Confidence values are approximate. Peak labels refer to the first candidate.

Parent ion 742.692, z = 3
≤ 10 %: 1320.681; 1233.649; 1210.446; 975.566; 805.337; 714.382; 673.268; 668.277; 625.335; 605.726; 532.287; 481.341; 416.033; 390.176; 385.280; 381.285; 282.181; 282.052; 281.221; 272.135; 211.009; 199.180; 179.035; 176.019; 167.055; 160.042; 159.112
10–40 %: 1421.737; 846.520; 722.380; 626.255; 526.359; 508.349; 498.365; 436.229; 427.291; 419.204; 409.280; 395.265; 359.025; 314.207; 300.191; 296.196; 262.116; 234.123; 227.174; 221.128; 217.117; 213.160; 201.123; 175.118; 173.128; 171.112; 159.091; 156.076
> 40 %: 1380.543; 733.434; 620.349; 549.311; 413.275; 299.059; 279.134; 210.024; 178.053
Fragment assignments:
- b2, 171.112
- y1, 175.118
- y2-NH3, 272.135
- y3-NH3, 419.204
- y3, 436.229
- y4-NH3, 532.287
- y4, 549.311
- y5, 620.349
- b11(2+), 626.255
- b6, 668.277
- y6, 733.434
- b7, 805.337
- y7, 846.520
- y8, 975.566
- y10, 1233.649
- y11, 1320.681
- b12, 1380.543
- y12, 1421.737
Top hit: AVMNDHHTSEEELLAIFNR (prob. 0.99)
PTMs: none
Chemical formula: C95H148N28O32S
Calculated mass: 2225.0535 Da
Share of listed intensity explained: 35%
Protein match: Cell growth-regulating nucleolar protein (Lyar, Q08288)
Precursor neutral mass: 2225.054 Da
Peptide ends: one end was not made by the enzyme
Order taken from the database: A1-V2, M3-H6, F17-N18

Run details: This sample is of Mus musculus origin. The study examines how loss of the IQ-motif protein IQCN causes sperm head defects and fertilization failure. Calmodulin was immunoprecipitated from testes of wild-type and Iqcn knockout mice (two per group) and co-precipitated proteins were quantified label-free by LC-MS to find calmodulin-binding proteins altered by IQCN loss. The sample: strain: C57BL/6J; material: testis; time: 8 weeks of age; extract: calmodulin immunoprecipitation eluate. Protease used: trypsin. MS used: Q Exactive HF. Charge deconvolution was applied to those fragments whose charge was readable.